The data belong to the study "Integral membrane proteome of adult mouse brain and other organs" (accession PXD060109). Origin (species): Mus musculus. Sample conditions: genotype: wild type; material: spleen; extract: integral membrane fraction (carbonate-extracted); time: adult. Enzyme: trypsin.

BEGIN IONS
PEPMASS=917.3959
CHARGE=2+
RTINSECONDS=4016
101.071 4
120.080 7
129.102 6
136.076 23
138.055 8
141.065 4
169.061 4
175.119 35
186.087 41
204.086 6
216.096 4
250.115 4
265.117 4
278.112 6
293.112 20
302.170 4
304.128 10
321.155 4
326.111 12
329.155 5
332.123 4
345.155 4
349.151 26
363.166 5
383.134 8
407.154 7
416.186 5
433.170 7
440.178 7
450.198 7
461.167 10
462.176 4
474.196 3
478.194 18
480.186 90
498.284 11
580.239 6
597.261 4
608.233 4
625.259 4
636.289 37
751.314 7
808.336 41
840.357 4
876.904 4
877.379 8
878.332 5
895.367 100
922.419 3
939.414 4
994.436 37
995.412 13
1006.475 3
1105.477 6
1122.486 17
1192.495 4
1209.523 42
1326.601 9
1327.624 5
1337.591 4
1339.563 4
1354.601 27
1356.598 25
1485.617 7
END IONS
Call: ANYEFSQVSGDRPGC[Trioxidation]R
Confidence: 0.90
Modifications: trioxidation on C15
Calculated mass: 1832.7748 Da
Error: +1.3 ppm
Order not shown by the fragments: A1-N2
Peaks accounted for: [(101.071, "Imm-Q"), (120.080, "Imm-F"), (136.076, "Imm-Y"), (169.061, "b2-NH3+"), (175.119, "y1+"), (186.087, "b2+"), (216.096, "SQ internal"), (265.117, "YE-CO internal"), (278.112, "NY internal"), (293.112, "YE internal"), (321.155, "a3+"), (326.111, "y2+"), (329.155, "GDR internal"), (332.123, "b3-NH3+"), (345.155, "FSQ-H2O internal"), (349.151, "b3+"), (363.166, "FSQ internal"), (383.134, "y3+"), (407.154, "NYE internal"), (416.186, "SGDR internal"), (440.178, "YEF internal"), (450.198, "a4+"), (461.167, "b4-NH3+"), (462.176, "y4-H2O+"), (478.194, "b4+"), (480.186, "y4+"), (608.233, "b5-NH3+"), (625.259, "b5+"), (636.289, "y5+"), (751.314, "y6+"), (808.336, "y7+"), (840.357, "b7+"), (878.332, "y8-NH3+"), (895.367, "y8+"), (939.414, "b8+"), (994.436, "y9+"), (1105.477, "y10-NH3+"), (1122.486, "y10+"), (1192.495, "y11-NH3+"), (1209.523, "y11+"), (1326.601, "a12+"), (1339.563, "y12-NH3+"), (1354.601, "b12+"), (1356.598, "y12+")]